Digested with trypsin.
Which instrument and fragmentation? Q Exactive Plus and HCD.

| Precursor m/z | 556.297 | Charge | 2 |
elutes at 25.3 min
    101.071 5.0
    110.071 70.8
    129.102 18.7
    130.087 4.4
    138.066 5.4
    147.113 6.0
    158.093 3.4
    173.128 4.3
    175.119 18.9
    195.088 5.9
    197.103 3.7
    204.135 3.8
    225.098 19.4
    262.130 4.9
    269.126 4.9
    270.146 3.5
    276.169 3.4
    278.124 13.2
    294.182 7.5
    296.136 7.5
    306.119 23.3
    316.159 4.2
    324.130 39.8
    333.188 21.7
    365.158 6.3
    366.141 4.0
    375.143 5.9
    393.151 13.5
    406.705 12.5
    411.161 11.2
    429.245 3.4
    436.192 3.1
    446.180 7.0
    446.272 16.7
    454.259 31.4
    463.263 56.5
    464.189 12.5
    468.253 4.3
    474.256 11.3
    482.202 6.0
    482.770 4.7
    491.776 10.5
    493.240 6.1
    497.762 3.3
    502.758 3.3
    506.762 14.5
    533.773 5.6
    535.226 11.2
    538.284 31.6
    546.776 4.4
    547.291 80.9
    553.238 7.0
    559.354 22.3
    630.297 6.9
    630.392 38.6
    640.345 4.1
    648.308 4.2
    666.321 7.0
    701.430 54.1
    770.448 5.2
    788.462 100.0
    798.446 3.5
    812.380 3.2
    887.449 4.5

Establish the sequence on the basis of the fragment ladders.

The precursor appears at m/z 556.297 with charge 2+; its neutral mass is 1110.579 Da.

y series, reading in from the C-terminus, initial value water plus a proton (19.018):
y1 175.119: +156.101 = R
y2 276.169: +101.050 = T
y3 333.188: +57.019 = G
y4 446.272: +113.084 = L/I
y5 559.354: +113.082 = L/I
y6 630.392: +71.038 = A
y7 701.430: +71.038 = A
y8 788.462: +87.032 = S
Whole peptide (MH+) minus the last y ion: 323.12 = perhaps H + W (order unknown)

Reading the b ions from the N-terminus, with a proton (1.007) as the start:
b ion 324.130: +323.123 = perhaps H + W (order unknown)
b ion 411.161: +87.031 = S
b ion 482.202: +71.041 = A
b ion 553.238: +71.036 = A
b ion 666.321: +113.083 = L/I

These singly charged ions give only part of the sequence: (323.123 Da)SAALLGTR. L is written for L/I.

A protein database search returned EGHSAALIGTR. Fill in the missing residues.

323.123 = EGH (calculated 323.123)
Whole peptide: calculated 1110.578 Da, measured 1110.579.

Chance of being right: 99%
Ions assigned: 175.119 (y1); 276.169 (y2); 333.188 (y3); 446.272 (y4); 559.354 (y5); 630.392 (y6); 701.430 (y7); 788.462 (y8); 463.263 (y9²⁺); 491.776 (y10²⁺); 324.130 (b3); 411.161 (b4); 482.202 (b5); 553.238 (b6); 666.321 (b7); 158.093 (y1-NH3); 316.159 (y3-NH3); 429.245 (y4-NH3); 770.448 (y8-H2O); 454.259 (y9-H2O²⁺); 482.770 (y10-H2O²⁺); 306.119 (b3-H2O); 393.151 (b4-H2O); 464.189 (b5-H2O); 535.226 (b6-H2O); 648.308 (b7-H2O); 296.136 (a3); 547.291 (precursor-H2O²⁺); 195.088 (internal-GH); 197.103 (internal-HS-CO); 225.098 (internal-HS); 110.071 (immonium H)